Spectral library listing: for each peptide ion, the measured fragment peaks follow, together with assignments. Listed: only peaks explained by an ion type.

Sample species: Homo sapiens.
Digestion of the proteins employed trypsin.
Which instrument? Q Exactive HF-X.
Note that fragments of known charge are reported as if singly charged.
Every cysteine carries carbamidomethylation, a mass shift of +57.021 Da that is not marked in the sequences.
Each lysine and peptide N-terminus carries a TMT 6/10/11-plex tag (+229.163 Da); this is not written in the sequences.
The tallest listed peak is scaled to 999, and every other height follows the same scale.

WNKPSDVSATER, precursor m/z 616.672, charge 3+
102.0549:60 [Imm-E]
112.0869:28 [Imm-R-NH3]
158.0925:52 [y1-NH3]
175.1191:292 [y1]
230.1704:557 [cleaved tag]
416.2495:49 [b1]
530.2937:38 [b2]
662.3466:165 [y6]
859.5558:92 [a3]
887.5500:108 [b3]
961.4583:129 [y9]
1186.6624:288 [b6]
1285.7285:40 [b7]
1318.7144:27 [y10]
1354.7534:44 [b8-H2O]
1372.7623:100 [b8]
1432.7574:75 [y11]
1526.8398:49 [b10-H2O]
1847.9991:999 [precursor]
Certainty: 0.99

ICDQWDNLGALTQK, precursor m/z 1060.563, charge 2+
101.0709:18 [Imm-Q]
159.0916:43 [Imm-W]
230.1703:999 [cleaved tag]
315.2593:202 [a1]
343.2542:235 [b1]
376.2756:371 [y1]
404.1233:34 [internal CDQ]
475.2899:35 [a2]
487.3074:31 [y2-NH3]
503.2848:86 [b2]
504.3343:168 [y2]
605.3821:244 [y3]
618.3121:508 [b3]
718.3765:48 [a4]
718.4662:134 [y4]
746.3708:166 [b4]
789.5035:74 [y5]
846.5253:225 [y6]
880.4438:29 [y13-H2O++]
904.4550:57 [a5]
932.4501:61 [b5]
959.6091:70 [y7]
1047.4775:260 [b6]
1051.5596:25 [precursor-H2O++]
1056.6261:22 [y8-NH3]
1073.6521:140 [y8]
1161.5200:149 [b7]
1188.6803:72 [y9]
1246.6105:36 [a8]
1274.6039:94 [b8]
1331.6249:75 [b9]
1374.7701:41 [y10]
1402.6632:90 [b10]
1485.7910:31 [y11-NH3]
1502.8177:43 [y11]
1515.7458:48 [b11]
1617.8397:18 [y12]
1777.8784:29 [y13]
Certainty: 0.99

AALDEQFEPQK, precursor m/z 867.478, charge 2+
101.0709:15 [Imm-Q]
120.0808:35 [Imm-F]
226.1186:44 [internal PQ]
230.1704:773 [cleaved tag]
245.0766:15 [internal DE]
258.1080:18 [internal EQ]
273.2126:154 [a1]
277.1190:15 [internal FE]
300.1554:18 [internal ALD]
301.2074:322 [b1]
344.2495:100 [a2]
372.2444:391 [b2]
373.1353:23 [internal DEQ]
376.2757:400 [y1]
457.3334:55 [a3]
485.3284:185 [b3]
504.3344:57 [y2]
600.3554:443 [b4]
601.3877:999 [y3]
701.4029:62 [a5]
712.4194:71 [y4-H2O]
729.3978:141 [b5]
730.4324:44 [y4]
829.4626:90 [a6]
857.4584:338 [b6]
858.9725:66 [precursor-NH3++]
877.4992:117 [y5]
976.5300:29 [a7]
977.5355:35 [a7 13C]
988.5398:15 [y6-NH3]
1004.5259:202 [b7]
1105.5731:86 [a8]
1133.5692:342 [b8]
1231.6219:26 [y8-H2O]
1249.6271:73 [y8]
1358.6804:32 [b10]
Certainty: 0.99

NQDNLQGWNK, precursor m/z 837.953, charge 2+
230.1703:999 [cleaved tag]
316.2182:64 [a1]
344.2130:206 [b1]
376.2758:215 [y1]
444.2765:64 [a2]
472.2713:86 [b2]
490.3189:214 [y2]
587.2990:406 [b3]
676.3980:88 [y3]
701.3421:259 [b4]
733.4193:277 [y4]
786.4310:113 [a5]
814.4263:171 [b5]
829.4451:160 [precursor-NH3++]
829.9418:232 [precursor-NH3++ 13C]
844.4534:64 [y5-NH3]
861.4786:56 [y5]
862.4814:59 [y5 13C]
914.4908:49 [a6]
942.4849:78 [b6]
999.5054:109 [b7]
1088.6066:156 [y7]
1299.6251:55 [b9]
Certainty: 0.99

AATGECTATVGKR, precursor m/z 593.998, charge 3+
102.0548:10 [Imm-E]
133.0431:21 [Imm-C(cam)]
175.1190:41 [y1]
230.1703:93 [cleaved tag]
273.2127:25 [a1]
301.2072:33 [b1]
344.7369:11 [y4++]
372.2447:28 [b2]
473.2920:20 [b3]
530.3139:24 [b4]
572.3724:48 [y3-NH3]
589.3979:14 [y3]
631.3610:10 [a5]
659.3564:60 [b5]
671.4417:16 [y4-NH3]
688.4683:11 [y4]
772.4875:20 [y5-NH3]
789.5151:12 [y5]
819.3859:15 [b6]
843.5253:13 [y6-NH3]
860.5505:21 [y6]
920.4339:12 [b7]
961.5972:12 [y7]
1121.6301:41 [y8]
1307.6945:37 [y10]
1408.7429:67 [y11]
1479.7788:104 [y12]
1779.9794:999 [precursor]
Certainty: 0.99

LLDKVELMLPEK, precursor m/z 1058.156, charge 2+
230.1701:999 [cleaved tag]
315.2589:71 [a1]
343.2539:150 [b1]
376.2752:336 [y1]
456.3371:61 [b2]
505.3171:41 [y2]
571.3644:189 [b3]
586.3773:24 [internal LDK]
602.3705:495 [y3]
715.4545:92 [y4]
846.4937:46 [y5]
928.6231:84 [b4]
959.5785:42 [y6]
1027.6904:63 [b5]
1088.6210:43 [y7]
1156.7338:169 [b6]
1269.8162:195 [b7]
1372.8622:35 [a8]
1400.8582:272 [b8]
1513.9408:172 [b9]
1544.9479:168 [y9]
1773.0520:30 [y11]
Certainty: 0.99